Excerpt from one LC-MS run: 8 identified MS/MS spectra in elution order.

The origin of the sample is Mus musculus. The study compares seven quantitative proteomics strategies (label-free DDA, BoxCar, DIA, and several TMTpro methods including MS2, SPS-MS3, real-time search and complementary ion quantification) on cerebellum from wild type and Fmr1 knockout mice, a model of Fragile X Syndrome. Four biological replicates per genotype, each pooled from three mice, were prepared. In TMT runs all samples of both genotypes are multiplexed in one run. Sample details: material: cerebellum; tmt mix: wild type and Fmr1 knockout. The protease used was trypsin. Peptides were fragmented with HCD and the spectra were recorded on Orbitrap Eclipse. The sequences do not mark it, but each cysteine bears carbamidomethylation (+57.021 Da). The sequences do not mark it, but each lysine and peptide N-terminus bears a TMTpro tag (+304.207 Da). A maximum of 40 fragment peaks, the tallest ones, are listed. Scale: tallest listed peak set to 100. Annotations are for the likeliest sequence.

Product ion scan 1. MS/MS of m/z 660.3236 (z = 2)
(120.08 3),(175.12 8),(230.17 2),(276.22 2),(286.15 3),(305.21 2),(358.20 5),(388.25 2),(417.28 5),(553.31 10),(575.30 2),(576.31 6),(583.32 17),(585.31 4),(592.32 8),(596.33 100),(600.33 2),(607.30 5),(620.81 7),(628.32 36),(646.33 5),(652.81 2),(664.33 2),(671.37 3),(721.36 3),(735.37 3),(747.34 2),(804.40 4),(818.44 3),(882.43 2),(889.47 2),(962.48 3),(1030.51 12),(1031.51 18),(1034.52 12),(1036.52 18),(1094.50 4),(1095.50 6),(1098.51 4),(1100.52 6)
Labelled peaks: 628.32 p-CH4SO²⁺, 592.32 y5, 175.12 y1, 804.40 y7-CH4SO, 735.37 b4-CH4SO, 120.08 imm. F, 721.36 y6, 286.15 y2-NH3, 575.30 y5-NH3, 882.43 b5-CH4SO, 305.21 intact tag, 664.33 b3-CH4SO
Top candidate: M[Oxidation]M[Oxidation]EAFAQR
Confidence in the match: 0.90
Other contenders: -
Matched intensity: 22% | Order taken from the database: M1-M2, A4-Q7

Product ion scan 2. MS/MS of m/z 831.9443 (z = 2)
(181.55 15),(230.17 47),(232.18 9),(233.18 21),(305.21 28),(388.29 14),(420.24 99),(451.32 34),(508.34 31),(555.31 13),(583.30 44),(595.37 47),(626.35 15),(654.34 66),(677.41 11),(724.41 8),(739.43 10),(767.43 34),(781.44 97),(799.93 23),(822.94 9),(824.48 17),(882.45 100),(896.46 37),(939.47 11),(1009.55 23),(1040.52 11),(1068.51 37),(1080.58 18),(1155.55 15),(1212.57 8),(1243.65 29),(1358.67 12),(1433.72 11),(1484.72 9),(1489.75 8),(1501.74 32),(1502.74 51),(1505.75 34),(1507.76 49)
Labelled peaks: 882.45 b5, 420.24 b1, 781.44 y5, 654.34 b3, 595.37 y3, 583.30 b2, 896.46 y6, 1068.51 b7, 767.43 b4, 451.32 y1, 508.34 y2, 1243.65 y9, 305.21 intact tag, 1009.55 y7, 1080.58 y8, 626.35 a3, 1155.55 b8, 555.31 a2, 1040.52 a7, 939.47 b6, 739.43 a4, 822.94 p-H2O²⁺, 1212.57 b9, 724.41 y4
Top candidate: DYALDGESGK
Confidence in the match: 0.99
Other contenders: -
Matched intensity: 69% | Organism: Mus musculus | Order taken from the database: none

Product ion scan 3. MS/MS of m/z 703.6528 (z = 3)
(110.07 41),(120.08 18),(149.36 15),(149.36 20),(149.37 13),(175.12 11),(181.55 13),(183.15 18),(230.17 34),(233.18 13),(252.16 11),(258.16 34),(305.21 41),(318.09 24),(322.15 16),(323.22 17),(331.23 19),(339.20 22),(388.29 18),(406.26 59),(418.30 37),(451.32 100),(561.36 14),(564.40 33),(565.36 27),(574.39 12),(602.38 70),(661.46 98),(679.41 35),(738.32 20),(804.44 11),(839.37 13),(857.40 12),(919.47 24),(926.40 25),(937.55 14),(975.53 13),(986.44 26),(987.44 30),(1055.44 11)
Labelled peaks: 602.38 b3, 406.26 b1, 305.21 intact tag, 258.16 y2-CH4SO, 926.40 y8-CH4SO, 318.09 int(SDD), 919.47 b6, 738.32 y6-CH4SO, 120.08 imm. F, 322.15 y2, 839.37 y7-CH4SO, 574.39 a3, 1055.44 y9-CH4SO, 804.44 b5, 175.12 y1
Top candidate: TPVSDDAESTSMFDM[Oxidation]R
Confidence in the match: 0.90
Other contenders: -
Matched intensity: 36% | Organism: Mus musculus | Order taken from the database: P2-V3, S4-D5, A7-D14

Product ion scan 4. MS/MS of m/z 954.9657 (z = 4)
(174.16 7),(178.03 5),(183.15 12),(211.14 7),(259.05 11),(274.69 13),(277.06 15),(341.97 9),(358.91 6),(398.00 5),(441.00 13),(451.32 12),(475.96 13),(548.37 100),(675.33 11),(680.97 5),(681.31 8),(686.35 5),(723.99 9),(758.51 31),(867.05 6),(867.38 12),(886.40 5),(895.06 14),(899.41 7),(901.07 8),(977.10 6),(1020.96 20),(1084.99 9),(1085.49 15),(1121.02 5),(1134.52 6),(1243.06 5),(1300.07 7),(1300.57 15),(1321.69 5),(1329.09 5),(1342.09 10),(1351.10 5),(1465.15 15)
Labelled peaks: 548.37 y2, 758.51 y4, 1020.96 b15²⁺, 1085.49 b16²⁺ isotope, 1300.57 b20²⁺ isotope, 274.69 y2²⁺, 451.32 y1, 183.15 int(PL-CO), 867.38 b20³⁺ isotope, 675.33 b8²⁺, 1342.09 b21-NH3²⁺, 1084.99 b16²⁺, 681.31 b15³⁺ isotope, 899.41 b12²⁺, 211.14 int(PL), 1300.07 b20²⁺, 1134.52 b17²⁺, 867.05 b20³⁺, 680.97 b15³⁺
Top candidate: RTREEEEDSTMEAGDQVSEDTVEMPLPK
Confidence in the match: 0.90
Other contenders: -
Matched intensity: 64% | Organism: Mus musculus | Order taken from the database: R1-D8, S9-E12, A13-D15, S18-D20, T21-M24, P25-L26

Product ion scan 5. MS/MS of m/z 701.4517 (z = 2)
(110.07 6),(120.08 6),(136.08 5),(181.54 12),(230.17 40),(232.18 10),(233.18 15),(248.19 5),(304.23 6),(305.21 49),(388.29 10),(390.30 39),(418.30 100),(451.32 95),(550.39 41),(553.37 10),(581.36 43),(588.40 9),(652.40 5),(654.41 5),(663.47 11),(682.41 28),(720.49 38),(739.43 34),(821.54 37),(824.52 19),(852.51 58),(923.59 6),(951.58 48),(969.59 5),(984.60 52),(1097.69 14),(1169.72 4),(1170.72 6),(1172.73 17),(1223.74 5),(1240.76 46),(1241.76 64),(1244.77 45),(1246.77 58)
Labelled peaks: 418.30 b1, 451.32 y1, 852.51 b5, 984.60 y6, 305.21 intact tag, 951.58 b6, 581.36 b2, 550.39 y2, 390.30 a1, 720.49 y4, 821.54 y5, 739.43 b4, 682.41 b3, 824.52 a5, 663.47 y3, 553.37 a2, 923.59 a6, 136.08 imm. Y, 654.41 a3
Top candidate: LYTGLVK
Confidence in the match: 0.99
Other contenders: -
Matched intensity: 65% | Organism: Mus musculus | Order taken from the database: none

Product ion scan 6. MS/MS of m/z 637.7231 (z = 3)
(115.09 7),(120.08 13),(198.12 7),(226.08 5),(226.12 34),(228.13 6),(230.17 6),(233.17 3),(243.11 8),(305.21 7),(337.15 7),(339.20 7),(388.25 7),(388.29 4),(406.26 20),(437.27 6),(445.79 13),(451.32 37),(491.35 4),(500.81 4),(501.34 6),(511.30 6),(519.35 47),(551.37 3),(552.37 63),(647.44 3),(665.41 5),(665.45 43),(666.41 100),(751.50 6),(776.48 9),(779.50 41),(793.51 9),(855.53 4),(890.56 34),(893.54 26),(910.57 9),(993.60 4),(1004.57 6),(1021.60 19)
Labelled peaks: 666.41 b3, 552.37 y2, 519.35 b2, 665.45 y3, 779.50 b4, 451.32 y1, 890.56 y5, 226.12 int(QP), 893.54 b5, 406.26 b1, 1021.60 b6, 120.08 imm. F, 445.79 y5²⁺, 776.48 y4-NH3, 793.51 y4, 243.11 int(NQ), 339.20 int(PQL), 388.25 y4-H2O²⁺, 198.12 int(QP-CO), 305.21 intact tag, 751.50 a4, 1004.57 b6-NH3, 228.13 int(IN), 501.34 b2-H2O, 437.27 y5-NH3²⁺, 500.81 y6-H2O²⁺, 491.35 a2, 993.60 a6, 647.44 y3-H2O
Top candidate: TIFINQPQLTK
Confidence in the match: 0.99
Other contenders: -
Matched intensity: 91% | Organism: Mus musculus | Order taken from the database: none

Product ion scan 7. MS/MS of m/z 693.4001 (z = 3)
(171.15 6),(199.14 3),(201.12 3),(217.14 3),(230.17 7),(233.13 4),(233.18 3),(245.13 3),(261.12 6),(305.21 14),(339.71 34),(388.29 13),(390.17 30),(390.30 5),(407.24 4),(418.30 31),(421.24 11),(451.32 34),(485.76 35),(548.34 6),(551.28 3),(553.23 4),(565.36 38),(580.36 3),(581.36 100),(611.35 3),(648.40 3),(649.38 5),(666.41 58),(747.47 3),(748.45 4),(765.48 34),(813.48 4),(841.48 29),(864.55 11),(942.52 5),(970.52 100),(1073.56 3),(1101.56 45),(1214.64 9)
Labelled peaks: 581.36 b2, 970.52 b5, 666.41 y3, 1101.56 b6, 565.36 y2, 451.32 y1, 765.48 y4, 418.30 b1, 390.17 int(PYE), 841.48 b4, 305.21 intact tag, 864.55 y5, 1214.64 b7, 171.15 int(VV-CO), 548.34 y2-NH3, 261.12 int(YP), 649.38 y3-NH3, 390.30 a1, 942.52 a5, 553.23 int(YPYE), 233.13 int(YP-CO), 748.45 y4-NH3, 813.48 a4, 1073.56 a6, 245.13 int(ML), 217.14 int(ML-CO), 201.12 int(VT), 648.40 y3-H2O, 199.14 int(VV), 747.47 y4-H2O
Top candidate: IYPYEMLVVTNK
Confidence in the match: 0.99
Other contenders: -
Matched intensity: 84% | Organism: Mus musculus | Order taken from the database: P3-Y4

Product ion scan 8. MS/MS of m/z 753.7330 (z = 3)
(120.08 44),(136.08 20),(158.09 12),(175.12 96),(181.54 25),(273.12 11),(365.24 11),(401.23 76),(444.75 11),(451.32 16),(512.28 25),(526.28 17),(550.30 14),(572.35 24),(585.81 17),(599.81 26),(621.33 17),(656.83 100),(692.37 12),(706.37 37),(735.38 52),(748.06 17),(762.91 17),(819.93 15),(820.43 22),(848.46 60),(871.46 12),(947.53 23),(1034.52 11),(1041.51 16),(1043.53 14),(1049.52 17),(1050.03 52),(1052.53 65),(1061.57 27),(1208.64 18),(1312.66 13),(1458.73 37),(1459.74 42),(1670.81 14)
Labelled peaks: 656.83 b8²⁺, 175.12 y1, 401.23 b4²⁺, 848.46 y7, 735.38 y6, 120.08 imm. F, 1459.74 y12 isotope, 706.37 b9²⁺, 1458.73 y12, 1061.57 y9, 599.81 b7²⁺, 572.35 b2-NH3, 947.53 y8, 820.43 b11²⁺ isotope, 136.08 imm. Y, 1208.64 y10, 526.28 b6²⁺, 621.33 y5, 762.91 b10²⁺, 748.06 p-NH3³⁺, 819.93 b11²⁺, 1670.81 y14, 550.30 y4, 1312.66 b8, 158.09 y1-NH3, 871.46 b5-NH3, 273.12 y2-NH3, 1034.52 b6-NH3, 444.75 b5²⁺
Top candidate: RQPDSYFNVLNAFLDR
Confidence in the match: 0.99
Other contenders: -
Matched intensity: 77% | Organism: Mus musculus | Order taken from the database: R1-Q2, P3-D4, F13-D15